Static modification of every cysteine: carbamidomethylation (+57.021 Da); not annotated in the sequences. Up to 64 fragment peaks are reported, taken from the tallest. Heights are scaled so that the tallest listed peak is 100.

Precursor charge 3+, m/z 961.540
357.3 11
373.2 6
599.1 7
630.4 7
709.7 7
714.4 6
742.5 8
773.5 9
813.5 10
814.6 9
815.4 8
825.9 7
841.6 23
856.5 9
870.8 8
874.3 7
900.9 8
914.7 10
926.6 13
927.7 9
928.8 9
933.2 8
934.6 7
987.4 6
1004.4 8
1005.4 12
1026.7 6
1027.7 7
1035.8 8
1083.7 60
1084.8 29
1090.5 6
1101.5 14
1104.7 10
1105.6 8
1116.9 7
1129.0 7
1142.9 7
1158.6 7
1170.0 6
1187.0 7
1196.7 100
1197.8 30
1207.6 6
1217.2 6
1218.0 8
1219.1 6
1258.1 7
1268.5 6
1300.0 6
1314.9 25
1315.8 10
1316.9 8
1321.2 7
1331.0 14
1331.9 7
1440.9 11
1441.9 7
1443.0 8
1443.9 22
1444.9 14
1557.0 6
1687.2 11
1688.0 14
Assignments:
357.3  y3
914.7  y8
1027.7  y9
1142.9  y10
1314.9  y12
1443.0  y13
1687.2  y15
900.9  y16²⁺
742.5  b7
841.6  b8
1083.7  b10
1196.7  b11
599.1  b11²⁺
1440.9  b13
928.8  b17²⁺
1035.8  b19²⁺
1101.5  b20²⁺
1026.7  b19-H2O²⁺
926.6  a9
813.5  b15²⁺ or y7
1084.8  b10 13C
1197.8  b11 13C
1315.8  y12 13C
1441.9  b13 13C
1688.0  y15 13C
Proposed peptide: RVAEGTQVLELPFKGDDITMVLILPK
Confidence in the match: almost certain
Also possible: -
Calculated mass: 2881.5987 Da
Bond coverage: 12 of 25
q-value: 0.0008
Observed mass: 2881.598 Da
Residues the ladder does not order: R1-Q7, L9-E10, P12-F13, G15-D16, V21-I23, L24-K26

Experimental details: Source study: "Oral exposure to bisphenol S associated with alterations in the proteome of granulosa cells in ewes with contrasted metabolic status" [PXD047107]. This one is from Ovis aries. The study examines how chronic oral bisphenol S exposure (0 or 50 µg/kg/day) affects the granulosa cell proteome of ewes on restricted or well-fed diets, in a 2x2 design with 4 pooled biological replicates per group. Conditions of this sample: strain: Ile-de-France; material: granulosa cells from preovulatory follicles; fraction: gel band 2. Protease used: trypsin. Tandem mass spectra were obtained on LTQ Orbitrap Velos. Fragment tolerance: 0.5 m/z.